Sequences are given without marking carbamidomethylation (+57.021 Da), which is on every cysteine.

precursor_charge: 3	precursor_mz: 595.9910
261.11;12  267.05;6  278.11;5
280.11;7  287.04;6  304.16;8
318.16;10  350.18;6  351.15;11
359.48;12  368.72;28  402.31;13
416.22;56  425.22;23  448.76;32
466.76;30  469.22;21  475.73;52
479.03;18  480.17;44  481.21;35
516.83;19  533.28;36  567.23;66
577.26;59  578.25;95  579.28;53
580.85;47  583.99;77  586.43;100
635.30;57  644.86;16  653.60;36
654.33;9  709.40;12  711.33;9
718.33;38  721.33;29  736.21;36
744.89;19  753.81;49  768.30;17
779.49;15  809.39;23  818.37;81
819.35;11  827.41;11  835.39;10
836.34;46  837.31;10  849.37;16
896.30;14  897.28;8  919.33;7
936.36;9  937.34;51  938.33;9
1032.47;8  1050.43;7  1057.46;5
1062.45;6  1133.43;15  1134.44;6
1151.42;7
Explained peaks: {"280.11": "y2 +EK(+4)", "480.17": "y4 +EA", "721.33": "y6 +LQ", "836.34": "y7 +D", "937.34": "y8 +T", "469.22": "y8²⁺", "1050.43": "y9 +L", "1151.42": "y10 +T", "635.30": "b6", "318.16": "b6²⁺", "736.21": "b7 +T", "368.72": "b7²⁺", "849.37": "b8 +L", "425.22": "b8²⁺", "475.73": "b9²⁺ +T", "533.28": "b10²⁺ +D", "753.81": "b14²⁺", "818.37": "b15²⁺ +E", "919.33": "y8-H2O", "1032.47": "y9-H2O", "516.83": "y9-H2O²⁺", "416.22": "b8-H2O²⁺", "466.76": "b9-H2O²⁺", "580.85": "b11-H2O²⁺", "644.86": "b12-H2O²⁺", "744.89": "b14-H2O²⁺", "809.39": "b15-H2O²⁺", "351.15": "y3 or b3", "654.33": "y12²⁺ or b12²⁺", "709.40": "b13-H2O²⁺ or y13-H2O²⁺", "718.33": "y13²⁺ or b13²⁺", "837.31": "y7+i", "938.33": "y8+i"}
Rank 1: R(+6)STQGVTLTDLQEAEK(+4) - 0.99
Modifications: a heavy SILAC label on R1 and a SILAC label on K16
Molecular formula: C67[13C]6H122[2H]4N22O29
Share of listed intensity explained: 54%
Measured neutral mass: 1784.951 Da
Residues whose order the peaks leave open: R1-V6, L11-Q12, E13-A14

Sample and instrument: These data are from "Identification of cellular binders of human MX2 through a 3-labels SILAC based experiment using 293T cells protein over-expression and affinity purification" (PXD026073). Sample: Homo sapiens. Experimental condition: strain: 293T; material: cell lysate; extract: streptavidin affinity purification. The protease used was trypsin. Data were collected on LTQ Orbitrap Velos. Low-resolution MS/MS; allow 0.5 m/z on fragment masses.